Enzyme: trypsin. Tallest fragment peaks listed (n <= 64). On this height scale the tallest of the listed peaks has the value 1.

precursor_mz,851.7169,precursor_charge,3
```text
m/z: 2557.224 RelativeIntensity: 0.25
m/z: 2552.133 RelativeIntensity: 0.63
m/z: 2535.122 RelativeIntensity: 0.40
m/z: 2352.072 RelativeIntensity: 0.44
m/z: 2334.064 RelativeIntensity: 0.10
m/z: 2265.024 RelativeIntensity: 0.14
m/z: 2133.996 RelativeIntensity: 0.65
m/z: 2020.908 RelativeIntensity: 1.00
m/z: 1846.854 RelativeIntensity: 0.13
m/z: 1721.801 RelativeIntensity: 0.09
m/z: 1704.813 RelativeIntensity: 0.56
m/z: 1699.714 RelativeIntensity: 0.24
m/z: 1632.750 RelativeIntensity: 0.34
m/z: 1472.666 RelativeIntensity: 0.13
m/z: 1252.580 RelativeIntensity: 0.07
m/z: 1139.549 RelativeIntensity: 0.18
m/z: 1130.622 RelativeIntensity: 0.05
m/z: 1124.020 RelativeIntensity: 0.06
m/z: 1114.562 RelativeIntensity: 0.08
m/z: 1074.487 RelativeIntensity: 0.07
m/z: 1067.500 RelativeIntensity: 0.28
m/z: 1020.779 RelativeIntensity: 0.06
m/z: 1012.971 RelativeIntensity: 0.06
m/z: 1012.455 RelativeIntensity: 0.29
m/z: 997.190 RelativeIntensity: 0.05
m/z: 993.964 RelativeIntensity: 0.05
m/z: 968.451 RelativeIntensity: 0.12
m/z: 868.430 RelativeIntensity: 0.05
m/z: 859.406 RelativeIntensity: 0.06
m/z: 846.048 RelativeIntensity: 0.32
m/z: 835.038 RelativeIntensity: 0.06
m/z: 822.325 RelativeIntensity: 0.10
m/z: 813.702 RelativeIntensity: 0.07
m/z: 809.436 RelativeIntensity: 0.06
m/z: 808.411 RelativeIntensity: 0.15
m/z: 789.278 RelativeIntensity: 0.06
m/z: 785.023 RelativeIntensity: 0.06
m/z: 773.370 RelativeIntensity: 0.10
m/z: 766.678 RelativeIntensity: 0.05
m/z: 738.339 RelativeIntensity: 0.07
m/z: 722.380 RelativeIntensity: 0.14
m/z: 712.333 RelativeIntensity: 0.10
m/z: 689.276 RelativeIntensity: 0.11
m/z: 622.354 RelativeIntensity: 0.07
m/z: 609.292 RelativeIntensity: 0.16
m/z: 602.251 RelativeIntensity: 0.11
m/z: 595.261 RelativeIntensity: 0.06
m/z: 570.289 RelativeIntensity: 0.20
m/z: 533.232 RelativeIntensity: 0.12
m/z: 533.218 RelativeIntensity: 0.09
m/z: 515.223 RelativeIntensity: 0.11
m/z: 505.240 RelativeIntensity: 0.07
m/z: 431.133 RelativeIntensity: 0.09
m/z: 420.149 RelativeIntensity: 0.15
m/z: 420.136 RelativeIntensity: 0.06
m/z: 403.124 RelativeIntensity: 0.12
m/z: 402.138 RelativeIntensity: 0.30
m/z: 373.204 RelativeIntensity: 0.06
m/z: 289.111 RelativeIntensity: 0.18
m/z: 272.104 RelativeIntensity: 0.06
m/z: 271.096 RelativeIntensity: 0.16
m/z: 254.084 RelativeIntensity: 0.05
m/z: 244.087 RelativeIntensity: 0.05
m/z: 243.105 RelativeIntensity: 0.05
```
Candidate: NSSMLSSDVSAGYDPAYGEAFEKK (good)
Modifications: none; Molecular formula: C110H165N27O41S; Theoretical neutral mass: 2552.1377 Da; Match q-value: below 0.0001; Stretches of unproven order: A11-D14, P15-Y17, G18-E19, A20-K24
Annotation:
```text
m/z: 2557.224 RelativeIntensity: 0.25 ann: unknown
m/z: 2552.133 RelativeIntensity: 0.63 ann: unknown
m/z: 2535.122 RelativeIntensity: 0.40 ann: unknown
m/z: 2352.072 RelativeIntensity: 0.44 ann: y22
m/z: 2334.064 RelativeIntensity: 0.10 ann: y22-H2O
m/z: 2265.024 RelativeIntensity: 0.14 ann: y21
m/z: 2133.996 RelativeIntensity: 0.65 ann: y20
m/z: 2020.908 RelativeIntensity: 1.00 ann: y19
m/z: 1846.854 RelativeIntensity: 0.13 ann: y17
m/z: 1721.801 RelativeIntensity: 0.09 ann: unknown
m/z: 1704.813 RelativeIntensity: 0.56 ann: unknown
m/z: 1699.714 RelativeIntensity: 0.24 ann: unknown
m/z: 1632.750 RelativeIntensity: 0.34 ann: y15
m/z: 1472.666 RelativeIntensity: 0.13 ann: unknown
m/z: 1252.580 RelativeIntensity: 0.07 ann: unknown
m/z: 1139.549 RelativeIntensity: 0.18 ann: unknown
m/z: 1130.622 RelativeIntensity: 0.05 ann: unknown
m/z: 1124.020 RelativeIntensity: 0.06 ann: y21-H2O^2
m/z: 1114.562 RelativeIntensity: 0.08 ann: unknown
m/z: 1074.487 RelativeIntensity: 0.07 ann: unknown
m/z: 1067.500 RelativeIntensity: 0.28 ann: y20^2
m/z: 1020.779 RelativeIntensity: 0.06 ann: unknown
m/z: 1012.971 RelativeIntensity: 0.06 ann: unknown
m/z: 1012.455 RelativeIntensity: 0.29 ann: unknown
m/z: 997.190 RelativeIntensity: 0.05 ann: unknown
m/z: 993.964 RelativeIntensity: 0.05 ann: unknown
m/z: 968.451 RelativeIntensity: 0.12 ann: unknown
m/z: 868.430 RelativeIntensity: 0.05 ann: unknown
m/z: 859.406 RelativeIntensity: 0.06 ann: unknown
m/z: 846.048 RelativeIntensity: 0.32 ann: prec-NH3^3
m/z: 835.038 RelativeIntensity: 0.06 ann: unknown
m/z: 822.325 RelativeIntensity: 0.10 ann: b8
m/z: 813.702 RelativeIntensity: 0.07 ann: y23^3
m/z: 809.436 RelativeIntensity: 0.06 ann: unknown
m/z: 808.411 RelativeIntensity: 0.15 ann: y7
m/z: 789.278 RelativeIntensity: 0.06 ann: unknown
m/z: 785.023 RelativeIntensity: 0.06 ann: unknown
m/z: 773.370 RelativeIntensity: 0.10 ann: y14^2
m/z: 766.678 RelativeIntensity: 0.05 ann: unknown
m/z: 738.339 RelativeIntensity: 0.07 ann: unknown
m/z: 722.380 RelativeIntensity: 0.14 ann: unknown
m/z: 712.333 RelativeIntensity: 0.10 ann: unknown
m/z: 689.276 RelativeIntensity: 0.11 ann: unknown
m/z: 622.354 RelativeIntensity: 0.07 ann: y5
m/z: 609.292 RelativeIntensity: 0.16 ann: unknown
m/z: 602.251 RelativeIntensity: 0.11 ann: b6-H2O
m/z: 595.261 RelativeIntensity: 0.06 ann: unknown
m/z: 570.289 RelativeIntensity: 0.20 ann: y10^2
m/z: 533.232 RelativeIntensity: 0.12 ann: b5
m/z: 533.218 RelativeIntensity: 0.09 ann: unknown
m/z: 515.223 RelativeIntensity: 0.11 ann: b5-H2O
m/z: 505.240 RelativeIntensity: 0.07 ann: a5
m/z: 431.133 RelativeIntensity: 0.09 ann: unknown
m/z: 420.149 RelativeIntensity: 0.15 ann: b4
m/z: 420.136 RelativeIntensity: 0.06 ann: unknown
m/z: 403.124 RelativeIntensity: 0.12 ann: b4-NH3
m/z: 402.138 RelativeIntensity: 0.30 ann: b4-H2O
m/z: 373.204 RelativeIntensity: 0.06 ann: unknown
m/z: 289.111 RelativeIntensity: 0.18 ann: b3
m/z: 272.104 RelativeIntensity: 0.06 ann: unknown
m/z: 271.096 RelativeIntensity: 0.16 ann: unknown
m/z: 254.084 RelativeIntensity: 0.05 ann: unknown
m/z: 244.087 RelativeIntensity: 0.05 ann: unknown
m/z: 243.105 RelativeIntensity: 0.05 ann: unknown
```